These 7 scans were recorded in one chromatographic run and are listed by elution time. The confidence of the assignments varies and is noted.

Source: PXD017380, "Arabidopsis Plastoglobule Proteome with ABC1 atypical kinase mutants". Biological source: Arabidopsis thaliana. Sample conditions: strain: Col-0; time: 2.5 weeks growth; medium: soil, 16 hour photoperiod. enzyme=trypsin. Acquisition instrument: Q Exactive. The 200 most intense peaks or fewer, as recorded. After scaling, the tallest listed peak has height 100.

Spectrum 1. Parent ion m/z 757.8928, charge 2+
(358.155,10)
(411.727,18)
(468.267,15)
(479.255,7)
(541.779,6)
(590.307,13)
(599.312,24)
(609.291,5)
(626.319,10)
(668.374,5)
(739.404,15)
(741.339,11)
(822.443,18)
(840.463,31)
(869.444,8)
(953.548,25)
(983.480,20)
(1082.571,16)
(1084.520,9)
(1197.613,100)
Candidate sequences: {"LTNKPNATIEDLGE": "good, 85%", "other": "speculative, 15%"}
PTMs: none; Molecular formula: C64H107N17O25; Monoisotopic mass: 1513.7624 Da; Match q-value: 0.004
Fragment matches: {"1197.613": "b(11)", "840.463": "b(8)", "953.548": "b(9)", "599.312": "b(11) 2+", "822.443": "b(8)-H2O", "411.727": "b(8)-H2O 2+", "1082.571": "b(10)", "739.404": "b(7)", "468.267": "b(9)-H2O 2+", "590.307": "b(11)-H2O 2+", "626.319": "int PNATIE", "668.374": "b(6)"}

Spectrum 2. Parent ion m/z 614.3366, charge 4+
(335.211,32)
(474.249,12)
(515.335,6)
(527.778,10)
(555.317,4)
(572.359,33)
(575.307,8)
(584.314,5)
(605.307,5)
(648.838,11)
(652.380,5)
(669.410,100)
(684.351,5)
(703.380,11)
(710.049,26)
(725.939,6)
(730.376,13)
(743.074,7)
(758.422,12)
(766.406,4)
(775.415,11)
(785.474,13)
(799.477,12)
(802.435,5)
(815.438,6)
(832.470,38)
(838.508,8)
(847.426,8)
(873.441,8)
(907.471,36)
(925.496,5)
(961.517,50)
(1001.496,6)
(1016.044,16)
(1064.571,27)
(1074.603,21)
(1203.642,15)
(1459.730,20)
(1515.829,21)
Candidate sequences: {"VQVPAKW[Oxidation]NPSKEIEYPGQVLR": "fair, 65%", "other": "speculative, 35%"}
Fragment matches: {"669.410": "y(6)", "961.517": "y(8)", "832.470": "y(7)", "907.471": "y(15)-H2O 2+", "572.359": "y(5)", "335.211": "y(6) 2+", "1064.571": "y(18) 2+", "710.049": "y(18) 3+", "1515.829": "y(13)", "1074.603": "y(9)", "1016.044": "y(17) 2+", "1203.642": "y(10)", "758.422": "y(13) 2+", "743.074": "y(19) 3+", "515.335": "y(4)", "815.438": "y(14) 2+", "652.380": "y(6)-NH3", "555.317": "int PSKEI"}

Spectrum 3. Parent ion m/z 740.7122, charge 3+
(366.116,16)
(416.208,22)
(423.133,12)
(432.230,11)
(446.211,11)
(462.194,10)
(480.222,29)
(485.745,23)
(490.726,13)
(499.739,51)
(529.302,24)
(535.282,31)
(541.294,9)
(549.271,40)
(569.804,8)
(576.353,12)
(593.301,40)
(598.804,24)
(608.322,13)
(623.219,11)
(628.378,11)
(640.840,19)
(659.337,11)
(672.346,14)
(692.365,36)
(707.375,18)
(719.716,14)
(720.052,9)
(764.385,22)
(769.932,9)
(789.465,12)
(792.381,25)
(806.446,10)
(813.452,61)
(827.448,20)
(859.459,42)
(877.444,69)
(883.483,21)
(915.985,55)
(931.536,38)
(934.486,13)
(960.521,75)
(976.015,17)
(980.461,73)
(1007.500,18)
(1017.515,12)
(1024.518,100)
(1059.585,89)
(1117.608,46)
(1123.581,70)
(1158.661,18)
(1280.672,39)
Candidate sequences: {"TSW[Oxidation]LDNKHVVFGQVIEGM[Oxidation]K": "speculative, 25%", "TSWLDNKH[Oxidation]VVFGQVIEGM[Oxidation]K": "speculative, 10%", "other": "fair, 65%"}
Fragment matches (top candidate): {"1024.518": "y(9)", "1059.585": "y(10)-CH4SO", "960.521": "y(9)-CH4SO", "980.461": "b(8)-H2O", "1123.581": "y(10)", "877.444": "y(8)", "813.452": "y(8)-CH4SO", "499.739": "b(8) 2+", "593.301": "y(5)", "549.271": "b(9) 2+", "692.365": "y(6)", "480.222": "y(4)", "529.302": "y(5)-CH4SO", "598.804": "b(10) 2+", "1007.500": "y(9)-NH3", "672.346": "b(11) 2+", "490.726": "b(8)-H2O 2+", "462.194": "y(4)-H2O"}

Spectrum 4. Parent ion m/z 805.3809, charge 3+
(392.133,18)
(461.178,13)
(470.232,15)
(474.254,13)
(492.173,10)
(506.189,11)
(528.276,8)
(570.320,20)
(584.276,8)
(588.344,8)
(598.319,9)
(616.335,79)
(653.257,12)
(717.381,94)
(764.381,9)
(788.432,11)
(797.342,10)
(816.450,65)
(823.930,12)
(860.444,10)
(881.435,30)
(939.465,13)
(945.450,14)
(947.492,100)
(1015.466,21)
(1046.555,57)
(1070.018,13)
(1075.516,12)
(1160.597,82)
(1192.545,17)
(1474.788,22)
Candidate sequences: {"FEDNFDATSNLNVMVTPTDK[Formyl]K": "speculative, 30%", "FEDNFDATSNLNVMVTPT[Formyl]DKK": "speculative, 10%", "other": "tentative, 60%"}
Fragment matches (top candidate): {"947.492": "y(8)", "717.381": "y(6)", "1160.597": "y(10)", "616.335": "y(5)", "816.450": "y(7)", "1046.555": "y(9)", "881.435": "y(16) 2+", "1474.788": "y(13)", "474.254": "y(8) 2+", "653.257": "b(5)", "823.930": "y(15) 2+", "506.189": "b(4)", "492.173": "int DNFD", "598.319": "y(5)-H2O"}

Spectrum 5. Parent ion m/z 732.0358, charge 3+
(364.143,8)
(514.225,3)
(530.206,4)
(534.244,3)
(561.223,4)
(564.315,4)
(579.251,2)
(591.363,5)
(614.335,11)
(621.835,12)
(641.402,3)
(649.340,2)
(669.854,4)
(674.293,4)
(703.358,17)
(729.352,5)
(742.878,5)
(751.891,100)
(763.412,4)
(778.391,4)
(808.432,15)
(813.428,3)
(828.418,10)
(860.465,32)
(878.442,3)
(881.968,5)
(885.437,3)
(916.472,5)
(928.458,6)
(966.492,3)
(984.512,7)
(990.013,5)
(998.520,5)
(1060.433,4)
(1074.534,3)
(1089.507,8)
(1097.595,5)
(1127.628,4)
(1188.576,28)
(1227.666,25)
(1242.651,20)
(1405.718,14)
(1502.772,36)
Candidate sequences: {"TNTDFLPYN[Ammonia-loss]GDGFKVQVPAK": "tentative, 40%", "other": "tentative, 60%"}
Fragment matches: {"751.891": "y(14) 2+", "1502.772": "y(14)", "1242.651": "y(12)", "703.358": "y(13) 2+", "808.432": "y(15) 2+", "1405.718": "y(13)", "621.835": "y(12) 2+", "990.013": "y(18) 2+", "742.878": "y(14)-H2O 2+", "881.968": "y(16) 2+", "564.315": "y(11)-H2O 2+", "1127.628": "y(11)-H2O", "641.402": "y(6)", "579.251": "b(5)"}

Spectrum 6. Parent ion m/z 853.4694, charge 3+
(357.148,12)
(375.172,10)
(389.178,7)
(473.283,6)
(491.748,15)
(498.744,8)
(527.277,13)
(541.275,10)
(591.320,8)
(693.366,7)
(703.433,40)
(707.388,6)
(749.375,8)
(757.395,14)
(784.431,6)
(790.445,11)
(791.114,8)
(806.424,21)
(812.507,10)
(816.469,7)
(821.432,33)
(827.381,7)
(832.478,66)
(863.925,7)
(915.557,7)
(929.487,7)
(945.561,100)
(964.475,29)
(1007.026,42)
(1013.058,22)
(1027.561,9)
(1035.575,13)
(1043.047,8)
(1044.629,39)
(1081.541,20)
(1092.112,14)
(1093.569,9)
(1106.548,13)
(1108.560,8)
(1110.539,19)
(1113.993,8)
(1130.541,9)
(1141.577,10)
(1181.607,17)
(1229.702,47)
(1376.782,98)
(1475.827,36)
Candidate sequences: {"TSWLDNKHVVFGQVIEGMKLVR selected as M+2": "good, 90%"}
PTMs: none; Molecular formula: C116H186N32O31S; Monoisotopic mass: 2555.3682 Da; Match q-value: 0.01
Fragment matches: {"945.561": "y(8)", "1376.782": "y(12)", "832.478": "y(7)", "1229.702": "y(11)", "703.433": "y(6)", "1044.629": "y(9)", "964.475": "b(8)-H2O", "806.424": "b(14) 2+", "1081.541": "b(9)", "491.748": "b(8) 2+", "541.275": "b(9) 2+", "375.172": "b(3)", "473.283": "y(8) 2+"}

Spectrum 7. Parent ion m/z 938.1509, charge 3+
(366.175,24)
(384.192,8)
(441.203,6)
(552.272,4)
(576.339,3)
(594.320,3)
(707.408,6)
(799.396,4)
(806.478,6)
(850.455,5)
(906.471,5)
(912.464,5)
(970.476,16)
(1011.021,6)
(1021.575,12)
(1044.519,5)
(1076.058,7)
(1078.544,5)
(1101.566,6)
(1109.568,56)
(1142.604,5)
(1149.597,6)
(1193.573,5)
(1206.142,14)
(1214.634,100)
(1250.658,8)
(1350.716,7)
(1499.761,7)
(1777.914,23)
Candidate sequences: {"AGPSAPLPDEVKTEILDDLNKAEEFL selected as M+1": "tentative, 60%", "other": "tentative, 40%"}
Fragment matches: {"1214.634": "y(21) 2+", "1109.568": "y(19) 2+", "366.175": "b(5)-H2O", "1777.914": "y(15)", "1206.142": "y(21)-NH3 2+", "384.192": "b(5)", "441.203": "int PDEV", "1193.573": "y(10)", "1078.544": "y(9)", "552.272": "int PLPDE", "594.320": "b(7)"}